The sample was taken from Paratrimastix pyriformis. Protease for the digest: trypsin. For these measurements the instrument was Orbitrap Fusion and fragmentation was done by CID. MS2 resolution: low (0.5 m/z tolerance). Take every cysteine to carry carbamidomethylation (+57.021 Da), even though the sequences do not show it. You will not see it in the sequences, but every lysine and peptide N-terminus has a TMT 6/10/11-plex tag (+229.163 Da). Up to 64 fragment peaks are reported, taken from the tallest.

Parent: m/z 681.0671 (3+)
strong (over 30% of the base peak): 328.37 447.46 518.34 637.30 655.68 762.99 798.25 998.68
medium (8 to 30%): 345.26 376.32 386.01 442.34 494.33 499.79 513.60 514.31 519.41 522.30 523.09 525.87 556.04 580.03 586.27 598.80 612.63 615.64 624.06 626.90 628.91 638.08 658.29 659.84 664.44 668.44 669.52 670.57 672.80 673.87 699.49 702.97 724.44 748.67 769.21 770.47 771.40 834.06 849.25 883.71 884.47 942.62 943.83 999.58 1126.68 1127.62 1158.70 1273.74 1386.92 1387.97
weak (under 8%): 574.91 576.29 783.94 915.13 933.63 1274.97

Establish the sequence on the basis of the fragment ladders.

With a charge of 3+, the precursor at m/z 681.0671 amounts to 2040.179 Da as a neutral molecule.

Reading from the C-terminal end, the y series starts at water plus a proton (19.018):
y1 376.32: +357.30 = K(+229.16)
y2 447.46: +71.14 = A
y3 518.34: +70.88 = A
y4 655.68: +137.34 = H
y 1158.70: +503.02 = a gap (residues unknown)
Last y ion to whole peptide (MH+): 882.49 = a gap (residues unknown)

Reading from the N-terminal end, the b series starts at a proton (1.007):
b1 345.26: +344.25 = D with the terminal +229.16
b3 586.27: +241.01 = a gap that may be L/I + Q (this step gives no order)
b4 699.49: +113.22 = L/I
b5 770.47: +70.98 = A
b6 883.71: +113.24 = L/I
b7 998.68: +114.97 = D
b8 1126.68: +128.00 = Q
b9 1273.74: +147.06 = F
b10 1386.92: +113.18 = L/I

So far the sequence reads D(241.01 Da)LALDQFLHAAK, with masses in place of the unread parts. Mass does not tell L from I, so L stands for either.

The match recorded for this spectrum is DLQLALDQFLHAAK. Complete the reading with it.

241.01 Da is LQ, whose residues add up to 241.143.
Total: 2040.177 Da calculated, 2040.179 Da from the precursor.

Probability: 99%
Fragment annotation: [(655.68, "y4"), (447.46, "y2"), (518.34, "y3"), (798.25, "b12 2+"), (637.30, "b9 2+"), (998.68, "b7"), (328.37, "y4 2+"), (376.32, "y1"), (770.47, "b5"), (1386.92, "b10"), (519.41, "y3 isotope"), (999.58, "b7 isotope"), (522.30, "y7 2+"), (699.49, "b4"), (1126.68, "b8"), (580.03, "y8 2+"), (1127.62, "b8 isotope"), (499.79, "b7 2+"), (849.25, "y13 2+"), (883.71, "b6"), (771.40, "b5 isotope"), (586.27, "b3"), (345.26, "b1"), (1158.70, "y8"), (1273.74, "b9")]